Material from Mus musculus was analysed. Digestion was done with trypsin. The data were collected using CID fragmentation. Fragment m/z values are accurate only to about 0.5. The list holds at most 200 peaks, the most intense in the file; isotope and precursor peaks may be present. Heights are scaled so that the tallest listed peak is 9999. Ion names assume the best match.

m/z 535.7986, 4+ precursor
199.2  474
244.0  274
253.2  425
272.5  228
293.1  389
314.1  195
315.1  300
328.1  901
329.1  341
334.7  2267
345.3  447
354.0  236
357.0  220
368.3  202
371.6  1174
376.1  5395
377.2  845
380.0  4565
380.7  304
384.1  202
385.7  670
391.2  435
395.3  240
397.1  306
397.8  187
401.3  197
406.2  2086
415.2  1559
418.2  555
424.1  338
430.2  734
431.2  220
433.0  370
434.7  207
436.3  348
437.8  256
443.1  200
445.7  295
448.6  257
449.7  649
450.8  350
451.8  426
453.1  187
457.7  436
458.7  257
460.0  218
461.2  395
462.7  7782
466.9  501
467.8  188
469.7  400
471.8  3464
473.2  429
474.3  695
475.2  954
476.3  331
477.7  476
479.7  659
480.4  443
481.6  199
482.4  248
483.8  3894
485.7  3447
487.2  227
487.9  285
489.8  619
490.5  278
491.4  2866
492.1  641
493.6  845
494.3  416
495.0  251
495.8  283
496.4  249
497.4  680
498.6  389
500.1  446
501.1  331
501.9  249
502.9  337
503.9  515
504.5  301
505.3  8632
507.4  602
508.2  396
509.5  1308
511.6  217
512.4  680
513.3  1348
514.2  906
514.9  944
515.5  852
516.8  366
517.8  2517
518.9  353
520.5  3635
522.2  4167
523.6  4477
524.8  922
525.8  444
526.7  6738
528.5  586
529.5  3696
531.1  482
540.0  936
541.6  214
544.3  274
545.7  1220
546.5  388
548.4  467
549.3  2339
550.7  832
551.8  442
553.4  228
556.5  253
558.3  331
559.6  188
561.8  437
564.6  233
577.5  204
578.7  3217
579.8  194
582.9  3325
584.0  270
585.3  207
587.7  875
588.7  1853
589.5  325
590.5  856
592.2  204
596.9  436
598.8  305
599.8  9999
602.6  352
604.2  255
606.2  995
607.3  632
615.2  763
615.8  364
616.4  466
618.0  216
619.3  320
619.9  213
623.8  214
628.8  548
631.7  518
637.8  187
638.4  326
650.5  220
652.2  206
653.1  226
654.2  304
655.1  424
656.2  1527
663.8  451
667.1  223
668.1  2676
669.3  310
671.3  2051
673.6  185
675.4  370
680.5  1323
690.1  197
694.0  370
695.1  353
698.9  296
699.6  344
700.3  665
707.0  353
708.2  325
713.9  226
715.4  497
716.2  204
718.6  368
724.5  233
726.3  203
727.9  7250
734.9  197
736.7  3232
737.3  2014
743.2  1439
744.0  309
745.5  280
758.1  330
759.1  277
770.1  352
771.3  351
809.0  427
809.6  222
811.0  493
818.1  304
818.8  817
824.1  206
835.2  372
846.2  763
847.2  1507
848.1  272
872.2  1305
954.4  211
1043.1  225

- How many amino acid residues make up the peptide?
  A total of 15 residues.

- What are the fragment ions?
  * 599.8 = y8^2+
* 505.3 = y2
* 462.7 = b7-18^2+
* 727.9 = b12-18^2+
* 376.1 = y1
* 522.2 = b8^2+
* 483.8 = y6^2+
* 471.8 = b7^2+
* 736.7 = b12^2+
* 578.7 = b9-18^2+
* 668.1 = y3
* 549.3 = y7^2+
* 334.7 = y3^2+
* 671.3 = b11-18^2+
* 656.2 = y9^2+
* 743.2 = y11^2+
* 513.3 = b8-18^2+
* 680.5 = b11^2+
* 587.7 = b9^2+
* 377.2 = y1 M+1
* 818.8 = b13^2+
* 430.2 = b2
* 669.3 = y3 M+1
* 431.2 = b2 M+1

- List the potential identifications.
  (tmt)-TVPQSSLTMGQLYEK(tmt), 99%

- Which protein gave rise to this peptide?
  Gamma-aminobutyric acid receptor-associated protein-like 2 (Gabarapl2, P60521), residues 83 to 97.

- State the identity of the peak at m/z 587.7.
  The peak at m/z 587.7 is the ion b9^2+, which here means the first 9 residues (TVPQSSLTM), charge 2+.

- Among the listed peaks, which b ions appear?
  b2, b7, b8, b9, b11, b12 and b13.